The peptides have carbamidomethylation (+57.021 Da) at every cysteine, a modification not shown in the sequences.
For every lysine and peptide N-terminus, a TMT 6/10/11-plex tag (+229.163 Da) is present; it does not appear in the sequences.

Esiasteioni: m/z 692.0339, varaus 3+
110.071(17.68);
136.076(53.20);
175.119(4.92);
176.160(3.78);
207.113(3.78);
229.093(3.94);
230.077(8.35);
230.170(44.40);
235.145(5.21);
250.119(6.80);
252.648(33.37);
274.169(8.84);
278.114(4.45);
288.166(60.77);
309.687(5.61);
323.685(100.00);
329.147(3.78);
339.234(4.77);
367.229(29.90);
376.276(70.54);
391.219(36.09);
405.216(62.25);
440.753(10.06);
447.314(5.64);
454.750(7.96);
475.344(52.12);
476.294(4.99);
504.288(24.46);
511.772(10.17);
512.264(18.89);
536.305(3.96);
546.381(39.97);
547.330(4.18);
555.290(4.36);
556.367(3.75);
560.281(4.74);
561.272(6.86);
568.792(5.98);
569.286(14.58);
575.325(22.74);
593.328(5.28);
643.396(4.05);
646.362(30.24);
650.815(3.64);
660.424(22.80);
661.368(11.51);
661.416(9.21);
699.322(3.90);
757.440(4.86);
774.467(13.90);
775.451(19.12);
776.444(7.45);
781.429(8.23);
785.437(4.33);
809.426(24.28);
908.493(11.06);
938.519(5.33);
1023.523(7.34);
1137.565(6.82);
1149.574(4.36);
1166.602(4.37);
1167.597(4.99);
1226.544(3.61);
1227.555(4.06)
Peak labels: 110.071 imm H | 136.076 imm Y | 229.093 int. NN | 230.077 int. N(deam)N | 230.170 cleaved tag | 250.119 int. NY-CO | 252.648 b2(2+) | 278.114 int. NY | 288.166 b3(2+) | 323.685 b4(2+) | 329.147 int. VN(deam)N | 339.234 a1 | 367.229 b1 | 376.276 y1 | 405.216 b5(2+) | 454.750 b6(2+) | 475.344 y2 | 476.294 a2 | 504.288 b2 | 512.264 b7(2+) | 546.381 y3 | 547.330 a3 | 560.281 b8-H2O(2+) | 569.286 b8(2+) | 575.325 b3 | 643.396 y4-NH3 | 646.362 b4 | 650.815 b9(2+) | 660.424 y4 | 661.416 y4 iso1 | 699.322 b10-NH3(2+) | 757.440 y5-NH3 | 774.467 y5 | 781.429 a5 | 809.426 b5 | 908.493 b6 | 1023.523 b7 | 1137.565 b8 | 1149.574 y8-NH3 | 1166.602 y8 | 1167.597 y8 iso1
Possible peptides:
- HHAAYVN(deam)NYNNAVK, strong, 90%
- HHAAYVNN(deam)YNNAVK, very weak, 10%
Modified residues: deamidation on N7 | Explained intensity: 83% | Bonds covered: 13 of 13 | Protein: Superoxide dismutase [Fe] (sodB, P18655) | Organism: Synechococcus elongatus

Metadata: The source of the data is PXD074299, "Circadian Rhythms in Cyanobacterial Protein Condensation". Material from Synechococcus elongatus PCC 7942 = FACHB-805 was analysed. Protease used: trypsin. The spectra come from Orbitrap Fusion Lumos, and fragmentation was by HCD.